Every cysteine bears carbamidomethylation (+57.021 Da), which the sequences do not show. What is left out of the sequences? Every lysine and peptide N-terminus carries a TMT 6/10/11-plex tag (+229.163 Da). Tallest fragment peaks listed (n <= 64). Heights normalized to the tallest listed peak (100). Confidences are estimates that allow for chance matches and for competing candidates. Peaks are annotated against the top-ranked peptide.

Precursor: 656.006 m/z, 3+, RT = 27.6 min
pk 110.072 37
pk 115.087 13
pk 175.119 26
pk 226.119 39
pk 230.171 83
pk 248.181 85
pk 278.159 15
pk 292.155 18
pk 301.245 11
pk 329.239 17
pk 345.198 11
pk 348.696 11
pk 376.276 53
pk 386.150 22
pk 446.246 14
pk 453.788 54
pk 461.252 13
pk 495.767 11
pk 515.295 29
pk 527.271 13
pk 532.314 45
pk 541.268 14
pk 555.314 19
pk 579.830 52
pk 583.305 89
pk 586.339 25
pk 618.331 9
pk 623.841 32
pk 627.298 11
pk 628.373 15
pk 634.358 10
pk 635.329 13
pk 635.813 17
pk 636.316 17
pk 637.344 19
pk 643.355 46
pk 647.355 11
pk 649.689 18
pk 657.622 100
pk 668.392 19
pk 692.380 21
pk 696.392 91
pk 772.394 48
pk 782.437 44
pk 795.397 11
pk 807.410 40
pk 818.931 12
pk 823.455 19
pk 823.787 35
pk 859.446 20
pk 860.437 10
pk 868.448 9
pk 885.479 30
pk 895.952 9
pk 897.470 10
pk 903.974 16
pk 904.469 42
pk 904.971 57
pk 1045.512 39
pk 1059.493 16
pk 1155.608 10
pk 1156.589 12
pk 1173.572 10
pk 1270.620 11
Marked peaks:
immonium H: 110.07
y1: 175.12
internal GAP: 226.12
intact tag: 230.17
b3(2+): 292.16
b1: 345.20
b4(2+): 348.70
internal PQC: 386.15
b2: 446.25
b6(2+): 461.25
y5: 515.30
b7(2+): 541.27
a3: 555.31
b3: 583.31
y6: 586.34
y12-NH3(2+): 627.30
y12(2+): 635.81
y12(2+) 13C: 636.32
y7: 643.36
a4: 668.39
b4: 696.39
y8: 772.39
y9-NH3: 868.45
y9: 885.48
b6-NH3: 904.47
y10: 1045.51
y11: 1173.57
y12: 1270.62
Peptide: DTHLPQCLEGAPATAR, probability 99%
PTMs: only the fixed ones | Share of listed intensity explained: 47% | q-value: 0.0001 | Species: Rattus norvegicus | Measured neutral mass: 1964.996 Da | Order not shown by the fragments: P12-A15

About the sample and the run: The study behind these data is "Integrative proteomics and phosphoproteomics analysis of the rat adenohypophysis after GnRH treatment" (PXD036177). Sampled organism(s): Rattus norvegicus. The proteins had been digested by trypsin. Note that the data were acquired on Q Exactive HF with HCD fragmentation.